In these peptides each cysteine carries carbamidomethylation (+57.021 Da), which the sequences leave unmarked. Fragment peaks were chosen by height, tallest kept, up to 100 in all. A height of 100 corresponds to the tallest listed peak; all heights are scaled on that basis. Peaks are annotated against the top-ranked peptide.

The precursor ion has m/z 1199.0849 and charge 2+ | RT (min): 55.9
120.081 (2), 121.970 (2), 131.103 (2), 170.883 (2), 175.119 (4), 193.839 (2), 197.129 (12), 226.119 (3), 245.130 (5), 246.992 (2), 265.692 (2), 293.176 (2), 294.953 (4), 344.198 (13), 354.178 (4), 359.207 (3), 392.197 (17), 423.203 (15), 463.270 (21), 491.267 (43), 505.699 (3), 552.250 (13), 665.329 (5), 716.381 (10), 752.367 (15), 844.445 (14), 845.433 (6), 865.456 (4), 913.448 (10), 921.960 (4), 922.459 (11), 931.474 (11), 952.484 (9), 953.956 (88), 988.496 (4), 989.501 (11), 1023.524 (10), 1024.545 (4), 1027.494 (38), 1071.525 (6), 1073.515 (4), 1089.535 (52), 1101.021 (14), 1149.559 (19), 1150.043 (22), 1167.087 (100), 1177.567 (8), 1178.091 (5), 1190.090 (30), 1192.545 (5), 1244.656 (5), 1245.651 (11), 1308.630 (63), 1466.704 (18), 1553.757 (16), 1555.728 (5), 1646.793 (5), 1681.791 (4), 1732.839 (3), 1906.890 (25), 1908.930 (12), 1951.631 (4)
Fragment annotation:
| m/z | ion |
|---|---|
| 175.119 | y1 |
| 423.203 | y3 |
| 552.250 | y4 |
| 665.329 | y5 |
| 752.367 | y6 |
| 865.456 | y7 |
| 952.484 | y8 |
| 1023.524 | y9 |
| 1308.630 | y12 |
| 1466.704 | y14 |
| 1553.757 | y15 |
| 1681.791 | y16 |
| 1906.890 | y18 |
| 953.956 | y18 2+ |
| 1027.494 | y19 2+ |
| 1101.021 | y20 2+ |
| 1149.559 | y21 2+ |
| 197.129 | b2 |
| 344.198 | b3 |
| 491.267 | b4 |
| 716.381 | b6 |
| 844.445 | b7 |
| 931.474 | b8 |
| 988.496 | b9 |
| 1089.535 | b10 |
| 1732.839 | b17 |
| 359.207 | y3-CH4SO |
| 921.960 | y18-CH4SO 2+ |
| 913.448 | b8-H2O |
| 1071.525 | b10-H2O |
| 463.270 | a4 |
| 1167.087 | prec-CH4SO 2+ |
| 1190.090 | prec-H2O 2+ |
| 226.119 | internal PQ |
| 245.130 | internal PF |
| 354.178 | internal PQQ |
| 392.197 | internal PFF |
| 120.081 | Imm-F |
Best hit: VPFFPQQSGTPGMASLSLETM[Oxidation]R
Certainty: confident, 99%
Other contenders: none
Molecular formula: C105H165N27O33S2
Mass error: +2.0 ppm
Explained intensity: 84%
Backbone bonds with an ion: 17 of 21
Protein match: Ameloblastin (AMBN, Q9NP70)
Protein's organism: Homo sapiens
Order not shown by the fragments: P5-Q6, P11-M13, T20-M21

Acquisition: Organism of origin: Homo sapiens. The experiment used HCD for fragmentation.